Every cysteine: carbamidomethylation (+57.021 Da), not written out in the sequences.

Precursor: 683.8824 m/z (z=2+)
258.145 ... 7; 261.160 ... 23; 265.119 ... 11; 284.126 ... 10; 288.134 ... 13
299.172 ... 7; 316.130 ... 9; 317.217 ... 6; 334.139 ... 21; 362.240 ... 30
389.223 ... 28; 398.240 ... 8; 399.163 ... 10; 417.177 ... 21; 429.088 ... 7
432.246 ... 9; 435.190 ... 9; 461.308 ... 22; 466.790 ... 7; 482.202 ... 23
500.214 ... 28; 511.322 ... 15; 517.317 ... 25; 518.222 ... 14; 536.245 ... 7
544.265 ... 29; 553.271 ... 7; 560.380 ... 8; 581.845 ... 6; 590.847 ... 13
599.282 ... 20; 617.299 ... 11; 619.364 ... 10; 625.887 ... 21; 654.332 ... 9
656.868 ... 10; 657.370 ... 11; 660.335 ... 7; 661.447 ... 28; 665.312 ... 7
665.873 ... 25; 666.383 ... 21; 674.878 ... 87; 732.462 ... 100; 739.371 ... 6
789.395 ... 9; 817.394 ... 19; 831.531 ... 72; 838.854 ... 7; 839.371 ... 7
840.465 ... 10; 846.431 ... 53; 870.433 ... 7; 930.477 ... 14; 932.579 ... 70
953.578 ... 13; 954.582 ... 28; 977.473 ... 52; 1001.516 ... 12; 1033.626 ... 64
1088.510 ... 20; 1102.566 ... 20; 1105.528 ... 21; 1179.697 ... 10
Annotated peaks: y3 +SKK 362.240, y4 +V 461.308, y5 +V 560.380, y7 +AT 732.462, y8 +V 831.531, y9 +T 932.579, y9^2 466.790, y10 +T 1033.626, y10^2 517.317, y11^2 +F 590.847, y12^2 +G 619.364, b3 +EGF 334.139, b4 +T 435.190, b5 +T 536.245, y11-H2O^2 581.845, b3-H2O 316.130, b4-H2O 417.177, b5-H2O 518.222, b6-H2O 617.299, prec-H2O^2 674.878
Leading candidate: EGFTTVATVVSKK [0.99]
Chemical formula: C61H103N15O20; Theoretical neutral mass: 1365.7504 Da; Precursor error: -0.1 ppm; Intensity explained: 46%; Cleavages seen: 9 of 12; Taxon: Myxococcus xanthus; Precursor neutral mass: 1365.750 Da; Residues whose order the peaks leave open: A7-T8, S11-K13
Likely interfering peptide: TYTALYNDLHR [z=2] - b2 265.119, y5 654.332, y6 817.394, y7 930.477, y8 1001.516, y9 1102.566

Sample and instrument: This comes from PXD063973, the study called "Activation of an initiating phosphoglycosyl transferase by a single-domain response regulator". The biological source of the sample is Myxococcus xanthus DK 1622. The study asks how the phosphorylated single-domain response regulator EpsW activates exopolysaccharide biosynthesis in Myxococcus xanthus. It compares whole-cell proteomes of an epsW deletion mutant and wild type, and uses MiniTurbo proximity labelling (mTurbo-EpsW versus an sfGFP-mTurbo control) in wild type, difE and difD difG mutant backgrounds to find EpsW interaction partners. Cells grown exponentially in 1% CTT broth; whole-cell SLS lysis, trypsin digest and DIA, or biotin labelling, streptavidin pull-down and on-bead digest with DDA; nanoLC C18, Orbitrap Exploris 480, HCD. Sample conditions: strain: DK1622 background; material: cells. For digestion, trypsin was used. Acquired on Orbitrap Exploris 480 with HCD.